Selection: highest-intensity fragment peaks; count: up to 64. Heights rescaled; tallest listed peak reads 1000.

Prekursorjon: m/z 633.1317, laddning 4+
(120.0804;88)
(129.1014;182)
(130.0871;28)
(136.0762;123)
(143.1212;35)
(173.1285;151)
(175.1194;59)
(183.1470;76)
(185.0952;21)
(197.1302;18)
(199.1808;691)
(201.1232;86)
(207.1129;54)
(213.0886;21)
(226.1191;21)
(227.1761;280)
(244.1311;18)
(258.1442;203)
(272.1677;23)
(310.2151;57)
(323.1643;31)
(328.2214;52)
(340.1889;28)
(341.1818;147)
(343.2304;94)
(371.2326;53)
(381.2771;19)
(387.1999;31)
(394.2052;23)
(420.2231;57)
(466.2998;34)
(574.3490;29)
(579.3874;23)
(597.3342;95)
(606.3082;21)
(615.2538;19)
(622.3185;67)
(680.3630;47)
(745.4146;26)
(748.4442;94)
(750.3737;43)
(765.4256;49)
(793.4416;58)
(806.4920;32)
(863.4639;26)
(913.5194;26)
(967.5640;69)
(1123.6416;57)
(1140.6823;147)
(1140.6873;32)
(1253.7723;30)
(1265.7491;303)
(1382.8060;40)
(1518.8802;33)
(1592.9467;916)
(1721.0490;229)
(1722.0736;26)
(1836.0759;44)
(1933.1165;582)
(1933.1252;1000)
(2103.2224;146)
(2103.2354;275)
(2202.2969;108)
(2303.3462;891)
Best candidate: LITVGLPDKPLELPISSLVNVRR, very high, 99%
Modifications: none
Molecular formula: C115H201N31O32
Mass error: -3.0 ppm
Intensity explained: 65%
Bond coverage: 12 of 22
Precursor neutral mass: 2528.498 Da
Order not shown by the fragments: G5-L6, P14-R22
Peak assignments: {"173.1285": "internal TV-CO", "175.1194": "y1", "199.1808": "a2", "201.1232": "internal TV", "213.0886": "internal PD", "227.1761": "b2", "244.1311": "internal DK", "258.1442": "internal TVG", "310.2151": "b3-H2O", "328.2214": "b3", "340.1889": "internal PLE", "341.1818": "internal PDK", "466.2998": "b5-H2O", "574.3490": "b11++", "579.3874": "b6-H2O", "680.3630": "internal PDKPLE", "748.4442": "y13++", "913.5194": "y8-NH3", "1140.6873": "y10", "1253.7723": "y11", "1382.8060": "y12", "1592.9467": "y14", "1721.0490": "y15", "1836.0759": "y16", "1933.1252": "y17", "2103.2224": "y19", "2202.2969": "y20", "2303.3462": "y21"}

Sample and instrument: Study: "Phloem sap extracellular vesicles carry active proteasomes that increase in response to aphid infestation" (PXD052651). Source organism: Cucumis melo var. momordica. The peptides come from proteins digested with trypsin. Acquisition was done on TripleTOF 5600.